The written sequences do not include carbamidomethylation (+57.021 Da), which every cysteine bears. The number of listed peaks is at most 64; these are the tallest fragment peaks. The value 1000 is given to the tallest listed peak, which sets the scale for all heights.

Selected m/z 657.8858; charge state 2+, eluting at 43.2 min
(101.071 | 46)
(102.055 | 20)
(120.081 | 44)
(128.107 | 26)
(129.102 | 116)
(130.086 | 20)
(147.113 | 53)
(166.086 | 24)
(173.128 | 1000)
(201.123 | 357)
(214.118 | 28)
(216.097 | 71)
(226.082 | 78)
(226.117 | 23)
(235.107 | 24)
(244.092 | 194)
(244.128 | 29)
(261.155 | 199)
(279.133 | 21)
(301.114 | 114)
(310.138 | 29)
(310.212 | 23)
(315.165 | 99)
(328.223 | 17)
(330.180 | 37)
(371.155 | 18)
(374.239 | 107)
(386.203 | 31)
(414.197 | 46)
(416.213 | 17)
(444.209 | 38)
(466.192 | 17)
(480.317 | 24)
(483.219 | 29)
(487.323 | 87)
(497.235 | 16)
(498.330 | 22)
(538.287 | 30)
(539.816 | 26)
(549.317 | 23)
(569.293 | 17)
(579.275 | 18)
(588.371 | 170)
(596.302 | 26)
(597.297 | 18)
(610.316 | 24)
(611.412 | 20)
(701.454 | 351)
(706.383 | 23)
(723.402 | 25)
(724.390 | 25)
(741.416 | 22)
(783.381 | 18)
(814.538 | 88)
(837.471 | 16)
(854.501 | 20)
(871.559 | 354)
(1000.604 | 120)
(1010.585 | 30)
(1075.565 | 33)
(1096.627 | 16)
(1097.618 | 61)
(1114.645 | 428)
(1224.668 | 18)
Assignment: TVNEGILTLINK (very high)
Modified residues: none | Molecular formula: C58H103N15O19 | Calculated mass: 1313.7555 Da | Bonds covered: 10 of 11 | Protein: Trifunctional enzyme subunit alpha, mitochondrial (NEZAVI_LOCUS6048, A0A9P0H5L4) | Location: 646-657 | Protein's organism: Nezara viridula
Peak assignments:
147.113  y1
261.155  y2
374.239  y3
487.323  y4
588.371  y5
701.454  y6
814.538  y7
871.559  y8
1000.604  y9
1114.645  y10
201.123  b2
315.165  b3
444.209  b4
129.102  y1-H2O
130.086  y1-NH3
244.128  y2-NH3
1096.627  y10-H2O
1097.618  y10-NH3
549.317  y10-NH3(2+)
483.219  b5-H2O
596.302  b6-H2O
173.128  a2
416.213  a4
214.118  internal-VN
216.097  internal-NE-CO
226.082  internal-NE-H2O
244.092  internal-NE
301.114  internal-NEG
310.212  internal-ILT-H2O
328.223  internal-ILT
414.197  internal-NEGI
102.055  imm(E)

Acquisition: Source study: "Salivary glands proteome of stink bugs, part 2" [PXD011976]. The origin of the sample is Nezara viridula. The sample: material: salivary glands; sex and stage: mature female; extract: soluble protein extract, trypsin digest. Cleaved with trypsin. Recorded on Q Exactive Plus.